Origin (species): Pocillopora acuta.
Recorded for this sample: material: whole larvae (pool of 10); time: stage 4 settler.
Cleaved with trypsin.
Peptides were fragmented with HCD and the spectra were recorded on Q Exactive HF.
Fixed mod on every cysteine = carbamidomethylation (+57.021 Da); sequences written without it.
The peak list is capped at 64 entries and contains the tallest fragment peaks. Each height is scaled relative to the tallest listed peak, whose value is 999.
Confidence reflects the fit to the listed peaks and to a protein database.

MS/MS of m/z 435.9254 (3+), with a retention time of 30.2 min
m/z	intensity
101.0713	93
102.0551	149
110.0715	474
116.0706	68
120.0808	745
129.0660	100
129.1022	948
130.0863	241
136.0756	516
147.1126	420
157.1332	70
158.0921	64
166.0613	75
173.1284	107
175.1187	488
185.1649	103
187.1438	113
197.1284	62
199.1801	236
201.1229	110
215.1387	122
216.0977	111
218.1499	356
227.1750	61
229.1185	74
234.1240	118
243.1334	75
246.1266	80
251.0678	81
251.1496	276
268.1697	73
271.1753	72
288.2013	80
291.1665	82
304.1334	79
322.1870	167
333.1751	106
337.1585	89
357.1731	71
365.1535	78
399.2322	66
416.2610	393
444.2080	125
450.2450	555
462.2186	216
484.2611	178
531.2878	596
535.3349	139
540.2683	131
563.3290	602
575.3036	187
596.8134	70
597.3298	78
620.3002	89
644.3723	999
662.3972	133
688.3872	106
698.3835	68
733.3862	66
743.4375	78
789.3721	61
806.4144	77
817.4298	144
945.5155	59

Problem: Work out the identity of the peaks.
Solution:
- 101.0713: Imm-Q
- 110.0715: Imm-H
- 158.0921: y1-NH3
- 175.1187: y1
- 251.1496: b2
- 271.1753: y2-NH3
- 288.2013: y2
- 322.1870: b3
- 337.1585: internal HAQ
- 357.1731: internal LDQ
- 399.2322: y3-NH3
- 416.2610: y3
- 450.2450: b4
- 531.2878: y4
- 535.3349: a5
- 563.3290: b5
- 644.3723: y5
- 662.3972: b6
- 743.4375: y6

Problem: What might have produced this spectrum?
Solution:
1. IHAQLVLDQLR 0.99

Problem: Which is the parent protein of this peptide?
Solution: Myosin motor domain-containing protein (pdam_00005731, A0A3M6UZZ8, Pocillopora damicornis), residues 694 to 704; it is shared, with other genes numbering 1.

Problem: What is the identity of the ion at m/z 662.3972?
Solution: m/z 662.3972, ion b6, the first 6 residues (IHAQLV), charge 1+.

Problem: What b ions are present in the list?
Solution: b2, b3, b4, b5 and b6.